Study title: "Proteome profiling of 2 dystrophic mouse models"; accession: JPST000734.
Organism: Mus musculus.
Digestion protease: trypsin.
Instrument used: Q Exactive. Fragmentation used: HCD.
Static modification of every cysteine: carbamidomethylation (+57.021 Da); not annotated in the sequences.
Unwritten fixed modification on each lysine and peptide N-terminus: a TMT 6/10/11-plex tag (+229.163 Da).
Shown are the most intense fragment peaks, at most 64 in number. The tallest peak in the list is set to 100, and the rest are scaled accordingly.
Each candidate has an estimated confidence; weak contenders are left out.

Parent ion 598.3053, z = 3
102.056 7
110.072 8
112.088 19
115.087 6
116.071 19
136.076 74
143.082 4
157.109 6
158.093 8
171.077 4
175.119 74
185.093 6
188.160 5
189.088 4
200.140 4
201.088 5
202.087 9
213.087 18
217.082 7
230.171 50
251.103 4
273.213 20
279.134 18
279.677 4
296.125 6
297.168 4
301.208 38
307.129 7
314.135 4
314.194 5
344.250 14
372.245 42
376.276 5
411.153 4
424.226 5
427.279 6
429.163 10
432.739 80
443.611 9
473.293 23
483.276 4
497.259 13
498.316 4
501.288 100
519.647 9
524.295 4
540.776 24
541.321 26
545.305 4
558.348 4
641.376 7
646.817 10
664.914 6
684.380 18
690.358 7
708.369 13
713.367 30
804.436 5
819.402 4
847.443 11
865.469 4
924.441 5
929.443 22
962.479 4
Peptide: AAEPDTDYE(me)NLRR
Posterior probability: 90%
Mods: methylation on E9
Elemental formula: C73[13C]4H122N21[15N]O27
Calculated monoisotopic mass: 1791.8954 Da
Explained intensity: 83%
Cleavages seen: 7 of 12
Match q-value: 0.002
Protein: Ryanodine receptor 1 (Ryr1, E9PZQ0)
Position in protein: 1326-1338
Observed mass: 1791.894 Da
Order taken from the database: P4-D5, T6-D7, Y8-E9, N10-R12
Ion assignments:
| m/z | ion |
|---|---|
| 501.288 | b3 |
| 432.739 | y6++ |
| 136.076 | imm. Y |
| 175.119 | y1 |
| 230.171 | intact tag |
| 372.245 | b2 |
| 301.208 | b1 |
| 713.367 | b5 |
| 541.321 | y4-NH3 |
| 540.776 | y8++ |
| 473.293 | a3 |
| 929.443 | b7 |
| 273.213 | a1 |
| 112.088 | imm. R-NH3 |
| 684.380 | y5-NH3 |
| 213.087 | int. PD |
| 279.134 | int. YE(me)-CO |
| 344.250 | a2 |
| 847.443 | y6-NH3 |
| 429.163 | int. PDTD |
| 646.817 | y10++ |
| 158.093 | y1-NH3 |
| 307.129 | int. YE(me) |
| 217.082 | int. DT |
| 102.056 | imm. E |
| 157.109 | y1-H2O |
| 427.279 | y3-NH3 |
| 185.093 | int. PD-CO |
| 296.125 | int. PDT-H2O |
| 314.194 | y2-NH3 |
| 201.088 | int. AE |
| 424.226 | y6-NH3++ |
| 314.135 | int. PDT |
| 558.348 | y4 |
| 189.088 | int. DT-CO |
| 483.276 | b3-H2O |
| 962.479 | y7-NH3 |
| 279.677 | y4++ |